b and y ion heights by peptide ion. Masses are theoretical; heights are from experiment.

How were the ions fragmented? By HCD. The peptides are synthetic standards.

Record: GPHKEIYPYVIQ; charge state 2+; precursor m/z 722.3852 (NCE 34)
147.076|1.00(y1) 155.081|0.04(b2) 260.160|0.61(y2) 292.140|0.10(b3) 413.216|0.03(b7^2) 420.235|0.08(b4)
461.743|0.17(b8^2) 543.274|0.28(b9^2) 549.278|0.11(b5) 592.809|0.20(b10^2) 619.345|0.05(y5) 645.348|0.02(y10^2)
649.351|0.03(b11^2) 662.362|0.20(b6) 782.408|0.02(y6) 825.425|0.35(b7) 922.478|0.04(b8) 1085.542|0.16(b9)
1184.610|0.26(b10) 1297.694|0.06(b11)

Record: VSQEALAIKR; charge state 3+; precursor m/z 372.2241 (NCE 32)
175.119|1.00(y1) 187.108|0.09(b2) 208.653|0.03(y3^2) 244.171|0.06(y4^2) 300.713|0.07(y5^2) 303.214|0.33(y2)
336.232|0.05(y6^2) 400.753|0.08(y7^2) 416.298|0.42(y3) 487.335|0.87(y4) 508.298|0.05(y9^2) 600.419|0.57(y5)
671.456|0.80(y6) 800.499|0.98(y7)

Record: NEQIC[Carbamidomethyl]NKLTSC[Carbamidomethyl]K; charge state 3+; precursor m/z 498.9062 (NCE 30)
147.113|0.27(y1) 244.093|0.31(b2) 307.143|0.19(y2) 368.705|0.04(y6^2) 372.151|0.17(b3) 394.175|0.33(y3)
425.726|0.16(y7^2) 495.223|0.77(y4) 505.742|1.00(y8^2) 562.284|0.87(y9^2) 608.307|0.47(y5) 626.313|0.44(y10^2)
690.834|0.17(y11^2) 736.402|0.12(y6) 850.445|0.24(y7) 1010.476|0.36(y8)

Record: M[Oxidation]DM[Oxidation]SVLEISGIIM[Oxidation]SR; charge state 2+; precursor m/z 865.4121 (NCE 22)
175.119|0.05(y1) 262.151|0.11(y2) 263.070|0.06(b2) 409.186|0.26(y3) 410.105|0.23(b3) 497.137|0.11(b4)
522.270|0.42(y4) 596.205|0.31(b5) 635.354|0.08(y5) 692.376|0.46(y6) 709.290|0.27(b6) 734.381|0.04(y13^2)
779.408|0.92(y7) 791.894|0.03(y14^2) 838.332|0.31(b7) 892.492|0.52(y8) 951.416|0.32(b8) 1021.535|0.62(y9)
1038.448|0.18(b9) 1095.470|0.05(b10) 1134.619|1.00(y10) 1208.554|0.18(b11) 1233.687|0.13(y11) 1320.719|0.18(y12)
1321.638|0.12(b12) 1467.755|0.03(y13)